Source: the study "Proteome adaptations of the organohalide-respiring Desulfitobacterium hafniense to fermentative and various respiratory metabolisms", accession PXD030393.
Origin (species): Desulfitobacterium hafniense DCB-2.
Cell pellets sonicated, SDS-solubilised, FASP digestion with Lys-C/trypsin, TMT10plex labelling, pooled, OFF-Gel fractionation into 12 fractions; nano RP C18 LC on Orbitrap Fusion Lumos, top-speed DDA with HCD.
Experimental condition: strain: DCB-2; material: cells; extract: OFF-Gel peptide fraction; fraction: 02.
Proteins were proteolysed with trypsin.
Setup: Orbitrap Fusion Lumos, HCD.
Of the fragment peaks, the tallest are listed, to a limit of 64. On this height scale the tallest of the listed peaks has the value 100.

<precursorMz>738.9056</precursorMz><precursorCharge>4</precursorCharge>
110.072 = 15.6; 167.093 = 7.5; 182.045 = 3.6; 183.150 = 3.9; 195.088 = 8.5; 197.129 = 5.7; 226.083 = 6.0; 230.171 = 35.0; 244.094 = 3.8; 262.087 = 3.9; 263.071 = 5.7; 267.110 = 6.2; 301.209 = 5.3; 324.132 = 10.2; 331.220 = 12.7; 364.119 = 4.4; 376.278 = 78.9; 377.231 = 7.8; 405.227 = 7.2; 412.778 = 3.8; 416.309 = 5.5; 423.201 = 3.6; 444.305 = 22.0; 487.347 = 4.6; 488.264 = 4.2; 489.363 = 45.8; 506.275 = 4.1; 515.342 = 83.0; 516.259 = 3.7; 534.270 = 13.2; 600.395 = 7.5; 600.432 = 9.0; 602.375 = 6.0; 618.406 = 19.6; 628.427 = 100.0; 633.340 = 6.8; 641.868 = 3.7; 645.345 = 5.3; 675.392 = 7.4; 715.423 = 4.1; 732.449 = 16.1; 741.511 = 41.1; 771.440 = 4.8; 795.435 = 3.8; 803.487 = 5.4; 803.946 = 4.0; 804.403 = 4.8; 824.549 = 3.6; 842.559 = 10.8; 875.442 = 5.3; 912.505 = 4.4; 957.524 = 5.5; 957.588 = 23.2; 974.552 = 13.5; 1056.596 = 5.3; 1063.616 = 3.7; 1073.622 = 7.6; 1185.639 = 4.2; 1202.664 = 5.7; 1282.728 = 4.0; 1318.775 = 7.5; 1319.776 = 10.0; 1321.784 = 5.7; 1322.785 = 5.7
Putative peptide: (+229.16)-TIAIITDM(+15.99)NQPLGHEVGNANEIK(+229.16)
Certainty: 99%
Formula: C122[13C]8H216N32[15N]2O41S
Theoretical neutral mass: 2951.5792 Da
Precursor mass error: +4.8 ppm
Share of listed intensity explained: 85%
Backbone bonds with an ion: 16 of 22
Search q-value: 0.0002
Protein match: Pyrimidine-nucleoside phosphorylase (Dhaf_3447, B8FPN3)
Protein positions: 232-254
Protein's organism: Desulfitobacterium hafniense
Observed mass: 2951.593 Da
What each peak is:
y1 376.278
y2 489.363
y3 618.406
y4 732.449
y5 803.487
y7 974.552
y8 1073.622
y9 1202.664
y13^2 803.946
b1 331.220
b2 444.305
b3 515.342
b4 628.427
b5 741.511
b6 842.559
b7 957.588
y3-H2O 600.395
y4-NH3 715.423
y7-NH3 957.524
y8-NH3 1056.596
y9-NH3 1185.639
y13-NH3^2 795.435
b6-H2O 824.549
b10-CH4SO 1282.728
a2 416.309
a3 487.347
a4 600.432
int GH-CO 167.093
int GH 195.088
int NE-H2O 226.083
int NE 244.094
int M(+15.99)N 262.087
int DM(+15.99) 263.071
int HE 267.110
int GHE 324.132
int TDM(+15.99) 364.119
int PLGH 405.227
int GHEV 423.201
int PLGHE 534.270
int PLGHEV 633.340
Imm-H 110.072
intact tag 230.171